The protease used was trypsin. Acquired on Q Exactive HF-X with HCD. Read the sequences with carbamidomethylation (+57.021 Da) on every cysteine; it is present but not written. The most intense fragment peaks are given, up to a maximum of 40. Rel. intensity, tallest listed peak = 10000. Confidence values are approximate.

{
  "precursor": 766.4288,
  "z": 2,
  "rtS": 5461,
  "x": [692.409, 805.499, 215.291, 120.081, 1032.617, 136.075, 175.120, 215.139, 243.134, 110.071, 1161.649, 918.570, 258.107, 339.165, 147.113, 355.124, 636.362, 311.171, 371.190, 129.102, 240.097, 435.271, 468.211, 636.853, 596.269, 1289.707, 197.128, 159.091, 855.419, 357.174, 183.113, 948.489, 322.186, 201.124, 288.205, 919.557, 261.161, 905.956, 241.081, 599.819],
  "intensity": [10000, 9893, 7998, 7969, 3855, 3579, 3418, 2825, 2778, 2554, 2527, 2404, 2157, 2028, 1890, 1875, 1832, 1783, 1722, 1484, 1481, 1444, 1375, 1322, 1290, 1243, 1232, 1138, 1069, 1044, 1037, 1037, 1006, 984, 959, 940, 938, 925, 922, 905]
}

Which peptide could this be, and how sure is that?
LEQENILGSIFLR
Match confidence: 99%
Competing matches: none close

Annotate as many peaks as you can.
120.081 immonium F; 175.120 y_1; 183.113 SI-H2O internal; 201.124 SI internal; 215.139 a_2; 240.097 EQ-H2O internal; 243.134 b_2; 258.107 EQ internal; 261.161 IF internal; 288.205 y_2; 339.165 ENI-H2O internal; 357.174 ENI internal; 371.190 b_3; 435.271 y_3; 596.269 b_5-H2O; 636.362 y_11-H2O++; 636.853 y_11-NH3++; 692.409 y_6; 805.499 y_7; 918.570 y_8; 1032.617 y_9; 1161.649 y_10; 1289.707 y_11